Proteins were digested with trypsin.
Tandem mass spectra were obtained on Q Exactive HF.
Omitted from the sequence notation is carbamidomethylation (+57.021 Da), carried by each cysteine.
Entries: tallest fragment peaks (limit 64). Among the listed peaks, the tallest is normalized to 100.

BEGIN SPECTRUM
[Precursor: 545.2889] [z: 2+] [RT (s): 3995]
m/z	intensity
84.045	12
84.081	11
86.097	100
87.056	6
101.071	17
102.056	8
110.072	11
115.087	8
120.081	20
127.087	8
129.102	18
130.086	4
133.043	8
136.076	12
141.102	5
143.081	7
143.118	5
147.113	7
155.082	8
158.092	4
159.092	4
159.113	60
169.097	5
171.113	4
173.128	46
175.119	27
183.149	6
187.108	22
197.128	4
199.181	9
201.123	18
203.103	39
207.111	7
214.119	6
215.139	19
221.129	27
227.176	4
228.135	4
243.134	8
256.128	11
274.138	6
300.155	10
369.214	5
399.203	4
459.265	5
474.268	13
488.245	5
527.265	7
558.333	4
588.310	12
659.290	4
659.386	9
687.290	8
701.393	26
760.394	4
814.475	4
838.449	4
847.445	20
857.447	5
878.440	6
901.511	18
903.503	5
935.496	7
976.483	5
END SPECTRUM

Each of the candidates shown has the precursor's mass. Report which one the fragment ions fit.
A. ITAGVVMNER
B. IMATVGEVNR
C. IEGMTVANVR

Answer: C

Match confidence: confident
What each peak is: imm(E-H2O) at 84.045; imm(L/I) at 86.097; imm(N) at 87.056; imm(E) at 102.056; y1-NH3 at 158.092; y1 at 175.119; a2 at 215.139; b2 at 243.134; b3 at 300.155; y4 at 459.265; y5 at 558.333; y6 at 659.386; y8 at 847.445; y9 at 976.483
Apparently also in the isolation window: SVSIINPTTR [z=2] - b2 at 187.108; b3 at 274.138; y4 at 474.268; y5 at 588.310; y6 at 701.393; y7 at 814.475; y8 at 901.511